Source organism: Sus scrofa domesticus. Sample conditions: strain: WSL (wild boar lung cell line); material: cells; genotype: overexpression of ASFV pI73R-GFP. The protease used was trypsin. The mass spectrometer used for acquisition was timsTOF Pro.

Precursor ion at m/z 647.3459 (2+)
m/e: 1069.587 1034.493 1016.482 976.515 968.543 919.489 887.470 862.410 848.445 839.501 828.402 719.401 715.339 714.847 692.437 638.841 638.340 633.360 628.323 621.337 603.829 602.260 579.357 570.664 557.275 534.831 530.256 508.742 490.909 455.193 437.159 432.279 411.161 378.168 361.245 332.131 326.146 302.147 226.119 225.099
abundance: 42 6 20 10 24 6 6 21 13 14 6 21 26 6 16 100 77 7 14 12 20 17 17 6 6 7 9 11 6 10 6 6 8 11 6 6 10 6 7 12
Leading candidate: SHTEFIFATIK [99%]
Theoretical neutral mass: 1292.6765 Da | Explained intensity: 73% | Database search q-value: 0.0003 | Species: Sus scrofa
Ions assigned: prec-NH3++ (638.841), prec-H2O++ (638.340), y9+ (1069.587), b6+ (715.339), y8+ (968.543), b7+ (862.410), b9-H2O+ (1016.482), y10++ (603.829), y5+ (579.357), b5+ (602.260), y6+ (692.437), y7+ (839.501), b2+ (225.099), b9-H2O++ (508.742), int(TEF) (378.168), b3+ (326.146), b4+ (455.193), b9+ (1034.493), y3+ (361.245), y4+ (432.279)